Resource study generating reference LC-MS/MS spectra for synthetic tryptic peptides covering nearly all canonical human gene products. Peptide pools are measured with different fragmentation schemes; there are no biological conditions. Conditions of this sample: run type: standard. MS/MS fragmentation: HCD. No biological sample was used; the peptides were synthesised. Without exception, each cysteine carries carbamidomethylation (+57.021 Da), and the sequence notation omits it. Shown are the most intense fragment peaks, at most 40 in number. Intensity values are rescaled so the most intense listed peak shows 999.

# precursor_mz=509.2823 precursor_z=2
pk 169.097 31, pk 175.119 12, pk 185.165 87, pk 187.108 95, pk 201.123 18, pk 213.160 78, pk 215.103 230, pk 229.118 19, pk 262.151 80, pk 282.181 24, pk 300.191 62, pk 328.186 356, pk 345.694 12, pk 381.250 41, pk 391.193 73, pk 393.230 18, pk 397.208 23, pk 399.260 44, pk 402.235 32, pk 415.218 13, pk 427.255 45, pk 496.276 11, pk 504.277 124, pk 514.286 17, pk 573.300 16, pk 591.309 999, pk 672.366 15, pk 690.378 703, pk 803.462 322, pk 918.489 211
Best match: VDIVSLESR
Match confidence: almost certain
Modified residues: none | Molecular formula: C43H76N12O16 | Intensity explained: 97% | Bond coverage: 8 of 8 | Precursor neutral mass: 1016.550 Da
Fragment matches:
175.12 → y1
185.17 → internal-IV-CO
187.11 → a2
201.12 → internal-SL
213.16 → internal-IV
215.10 → b2
229.12 → internal-DI
262.15 → y2
300.19 → a3
328.19 → b3
345.69 → y6²⁺
391.19 → y3
393.23 → y7-H2O²⁺
399.26 → a4
402.24 → y7²⁺
415.22 → internal-DIVS
427.26 → b4
496.28 → b5-H2O
504.28 → y4
514.29 → b5
573.30 → y5-H2O
591.31 → y5
672.37 → y6-H2O
690.38 → y6
803.46 → y7
918.49 → y8